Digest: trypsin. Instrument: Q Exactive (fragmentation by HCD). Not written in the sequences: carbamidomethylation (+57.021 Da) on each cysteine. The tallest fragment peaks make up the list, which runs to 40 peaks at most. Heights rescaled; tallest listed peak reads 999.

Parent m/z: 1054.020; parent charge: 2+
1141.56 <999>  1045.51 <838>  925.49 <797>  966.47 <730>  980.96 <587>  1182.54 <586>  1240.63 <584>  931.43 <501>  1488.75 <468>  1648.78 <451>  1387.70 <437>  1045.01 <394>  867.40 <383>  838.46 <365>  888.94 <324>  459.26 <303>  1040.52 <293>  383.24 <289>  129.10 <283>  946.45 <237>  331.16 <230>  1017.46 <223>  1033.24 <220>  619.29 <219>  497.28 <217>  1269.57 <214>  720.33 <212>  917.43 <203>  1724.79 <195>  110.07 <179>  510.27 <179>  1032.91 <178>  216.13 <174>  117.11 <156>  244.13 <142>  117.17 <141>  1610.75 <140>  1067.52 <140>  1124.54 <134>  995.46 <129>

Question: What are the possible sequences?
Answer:
1. SKDKCTFVTDSPMLNHVK (high, 99%)

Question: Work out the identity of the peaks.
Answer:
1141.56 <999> [y10+]  1045.51 <838> [p-NH3++]  925.49 <797> [y8+]  966.47 <730> [b8+]  980.96 <587> [b17++]  1182.54 <586> [b10+]  1240.63 <584> [y11+]  931.43 <501> [b16++]  1488.75 <468> [y13+]  1648.78 <451> [y14+]  1387.70 <437> [y12+]  1045.01 <394> [p-H2O++]  867.40 <383> [b7+]  838.46 <365> [y7+]  888.94 <324> [y15++]  459.26 <303> [b4+]  1040.52 <293> [y9+]  383.24 <289> [y3+]  129.10 <283> [y1-H2O+]  946.45 <237> [y16++]  331.16 <230> [b3+]  1017.46 <223> [n/a]  1033.24 <220> [n/a]  619.29 <219> [b5+]  497.28 <217> [y4+]  1269.57 <214> [b11+]  720.33 <212> [b6+]  917.43 <203> [n/a]  1724.79 <195> [b15+]  110.07 <179> [imm(H)]  510.27 <179> [n/a]  1032.91 <178> [n/a]  216.13 <174> [b2+]  117.11 <156> [n/a]  244.13 <142> [internal KD]  117.17 <141> [n/a]  1610.75 <140> [b14+]  1067.52 <140> [b9+]  1124.54 <134> [y10-NH3+]  995.46 <129> [n/a]

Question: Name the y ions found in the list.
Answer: y3, y4, y7, y8, y9, y10, y11, y12, y13, y14, y15 and y16.

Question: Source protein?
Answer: Nebulette (NEBL, O76041), residues 61 to 78.